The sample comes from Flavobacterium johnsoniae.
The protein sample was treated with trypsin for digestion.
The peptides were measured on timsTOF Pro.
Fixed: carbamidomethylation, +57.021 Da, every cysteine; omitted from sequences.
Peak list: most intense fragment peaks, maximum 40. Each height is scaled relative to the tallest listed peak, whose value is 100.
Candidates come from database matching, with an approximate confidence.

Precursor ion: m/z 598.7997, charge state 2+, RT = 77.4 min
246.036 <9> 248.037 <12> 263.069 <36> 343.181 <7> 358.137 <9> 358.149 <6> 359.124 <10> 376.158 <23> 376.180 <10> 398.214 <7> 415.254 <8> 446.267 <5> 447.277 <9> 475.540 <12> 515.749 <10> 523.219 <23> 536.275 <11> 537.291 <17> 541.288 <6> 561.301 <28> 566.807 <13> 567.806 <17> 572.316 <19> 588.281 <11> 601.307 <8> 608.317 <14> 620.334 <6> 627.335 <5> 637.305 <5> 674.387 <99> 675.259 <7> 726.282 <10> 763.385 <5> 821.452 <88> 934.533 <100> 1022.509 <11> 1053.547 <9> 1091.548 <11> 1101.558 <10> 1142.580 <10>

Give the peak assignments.
446.267 → y4
561.301 → y5 +D
674.387 → y6 +L
821.452 → y7 +F
934.533 → y8 +L
541.288 → y9^2 +M(+15.99)
263.069 → b2 +DM(+15.99)
376.158 → b3 +L
523.219 → b4 +F
358.149 → b3-H2O

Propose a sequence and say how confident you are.
DM(+15.99)LFLDLTGR (prob. 99%)